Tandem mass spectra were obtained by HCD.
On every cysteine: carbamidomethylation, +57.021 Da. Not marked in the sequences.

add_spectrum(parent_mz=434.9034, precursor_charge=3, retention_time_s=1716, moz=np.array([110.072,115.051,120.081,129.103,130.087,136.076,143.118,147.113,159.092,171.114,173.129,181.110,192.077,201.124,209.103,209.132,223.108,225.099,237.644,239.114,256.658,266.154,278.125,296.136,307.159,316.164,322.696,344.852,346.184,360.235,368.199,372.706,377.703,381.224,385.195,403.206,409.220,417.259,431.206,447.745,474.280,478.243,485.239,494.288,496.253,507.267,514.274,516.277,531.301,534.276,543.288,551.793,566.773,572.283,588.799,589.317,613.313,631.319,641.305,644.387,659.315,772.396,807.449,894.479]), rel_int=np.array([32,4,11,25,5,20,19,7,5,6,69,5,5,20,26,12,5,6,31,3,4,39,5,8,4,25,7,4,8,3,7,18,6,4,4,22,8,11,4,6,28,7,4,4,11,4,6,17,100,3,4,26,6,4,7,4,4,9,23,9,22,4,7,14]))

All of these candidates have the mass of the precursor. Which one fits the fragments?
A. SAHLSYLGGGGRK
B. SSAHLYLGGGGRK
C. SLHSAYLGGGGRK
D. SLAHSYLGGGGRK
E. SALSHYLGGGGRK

D. b and y ions that find a matching peak: 18 for A, 14 for B, 16 for C, 20 for D and 15 for E.

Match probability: 0.99
Annotated peaks: [(531.301, "y6"), (173.129, "a2"), (266.154, "y6^2"), (110.072, "imm H"), (237.644, "y5^2"), (474.280, "y5"), (551.793, "y11^2"), (209.103, "internal AH"), (129.103, "y1-H2O"), (641.305, "b6-H2O"), (659.315, "b6"), (201.124, "b2"), (136.076, "imm Y"), (143.118, "internal LG-CO"), (516.277, "y10^2"), (894.479, "y9"), (209.132, "y4^2"), (496.253, "b5"), (417.259, "y4"), (644.387, "y7"), (631.319, "a6"), (296.136, "internal AHS"), (409.220, "b4"), (322.696, "y7^2"), (368.199, "y11^3"), (478.243, "b5-H2O"), (147.113, "y1"), (807.449, "y8"), (225.099, "internal HS"), (514.274, "y6-NH3"), (171.114, "internal LG"), (447.745, "y9^2"), (377.703, "b7-H2O^2"), (181.110, "internal AH-CO"), (278.125, "internal AHS-H2O"), (130.087, "y1-NH3"), (115.051, "internal GG"), (381.224, "a4"), (507.267, "y10-H2O^2"), (772.396, "b7"), (360.235, "y3")]